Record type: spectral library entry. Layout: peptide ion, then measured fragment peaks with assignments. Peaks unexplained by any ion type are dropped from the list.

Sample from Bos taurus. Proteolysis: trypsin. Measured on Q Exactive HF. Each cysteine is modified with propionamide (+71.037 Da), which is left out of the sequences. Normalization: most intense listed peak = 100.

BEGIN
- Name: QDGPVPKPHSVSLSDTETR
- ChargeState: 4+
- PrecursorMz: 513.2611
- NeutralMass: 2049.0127
peak_mz, Abundance, ion
155.082, 11, int(GP)
175.119, 17, y_1
203.066, 11, int(SD)
226.155, 25, int(PK)
227.066, 12, b_2-17
235.120, 15, int(PH)
244.093, 13, b_2
244.628, 9, y_4-18^2
253.632, 11, y_4^2
259.140, 9, y_2-17
276.167, 92, y_2
345.656, 15, y_6-18^2
381.141, 10, b_4-17
387.199, 9, y_3-18
405.210, 54, y_3
469.748, 12, b_9-18^2
470.239, 17, b_9-17^2
479.224, 24, b_5-18
480.206, 15, b_5-17
497.236, 11, b_5
504.258, 12, y_9^2
506.257, 100, y_4
522.267, 9, b_10^2
547.298, 15, int(PKPHS)
563.289, 9, b_11-17^2
603.275, 12, y_5-18
606.314, 25, b_12-18^2
606.809, 41, b_12-17^2
615.316, 11, b_12^2
621.282, 77, y_5
646.366, 13, int(PKPHSV)
690.307, 26, y_6-18
708.317, 100, y_6
821.397, 17, y_7
908.432, 42, y_8
END
Reliability: 0.99

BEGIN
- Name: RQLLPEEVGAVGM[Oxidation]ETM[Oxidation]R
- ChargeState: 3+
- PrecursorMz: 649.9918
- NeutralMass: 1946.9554
peak_mz, Abundance, ion
175.119, 25, y_1
191.118, 17, b_3-17^2
356.143, 22, int(PEE)
433.742, 16, b_7^2
511.333, 56, b_4
511.785, 25, b_9^2
737.429, 18, b_6
756.298, 75, y_6
855.385, 26, y_7
866.468, 74, b_7
908.383, 17, y_8-18
909.376, 35, y_8-17
919.423, 27, y_9-64
965.400, 30, y_9-18
966.393, 100, y_9-17
983.434, 26, y_9
1022.562, 20, b_9
1064.495, 13, y_10-18
1093.595, 36, b_10
END
Reliability: 0.99

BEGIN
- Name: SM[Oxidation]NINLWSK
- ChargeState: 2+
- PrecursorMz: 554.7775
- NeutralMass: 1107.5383
peak_mz, Abundance, ion
84.081, 22, imm K-17
86.097, 100, imm L/I
104.053, 19, imm M
129.102, 42, y_1-18
130.087, 19, y_1-17
147.113, 32, y_1
159.092, 10, imm W
171.076, 19, b_2-64
234.144, 28, y_2
235.075, 30, b_2
349.119, 12, b_3
420.221, 14, y_3
522.777, 11, prec-64^2
647.349, 25, y_5
760.433, 13, y_6
874.478, 23, y_7
END
Reliability: 0.99

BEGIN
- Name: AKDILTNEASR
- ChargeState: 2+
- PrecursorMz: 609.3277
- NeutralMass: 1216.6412
peak_mz, Abundance, ion
84.081, 44, imm K-17
86.097, 28, imm L/I
175.118, 22, y_1
200.139, 36, b_2
315.166, 32, b_3
400.254, 17, a_4
428.250, 29, b_4
576.274, 18, y_5
677.320, 77, y_6
790.402, 67, y_7
903.486, 33, y_8
1018.515, 100, y_9
END
Reliability: 0.99